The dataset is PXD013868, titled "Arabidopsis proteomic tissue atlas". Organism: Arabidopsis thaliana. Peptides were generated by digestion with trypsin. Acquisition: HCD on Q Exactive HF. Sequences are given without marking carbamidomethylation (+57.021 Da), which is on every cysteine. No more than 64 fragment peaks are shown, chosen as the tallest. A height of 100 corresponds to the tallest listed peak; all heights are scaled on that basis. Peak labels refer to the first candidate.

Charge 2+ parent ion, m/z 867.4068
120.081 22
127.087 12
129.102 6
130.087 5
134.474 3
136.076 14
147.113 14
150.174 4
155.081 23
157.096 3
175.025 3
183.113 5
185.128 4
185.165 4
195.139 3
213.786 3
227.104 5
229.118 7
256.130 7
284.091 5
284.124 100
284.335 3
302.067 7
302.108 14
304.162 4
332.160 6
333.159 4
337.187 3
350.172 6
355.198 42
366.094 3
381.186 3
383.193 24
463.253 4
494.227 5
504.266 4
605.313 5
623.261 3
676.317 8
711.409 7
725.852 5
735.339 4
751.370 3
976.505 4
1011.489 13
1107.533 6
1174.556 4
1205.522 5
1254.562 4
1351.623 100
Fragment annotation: 284.12 b3 | 1351.62 y11 | 355.20 a4 | 383.19 b4 | 155.08 b2 | 120.08 imm. F | 147.11 y1 | 1011.49 y8 | 127.09 a2 | 676.32 y11²⁺ | 229.12 int. EV | 256.13 a3 | 129.10 y1-H2O | 725.85 y12²⁺ | 130.09 y1-NH3 | 227.10 int. PE | 494.23 y4 | 1254.56 y10 | 623.26 y5
Candidates:
1. GPEVPNEQLFETMDK: 99%
Elemental formula: C75H116N18O27S
Precursor error: +0.7 ppm
Explained intensity: 73%
Bonds covered: 8 of 14
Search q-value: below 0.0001
Measured neutral mass: 1732.799 Da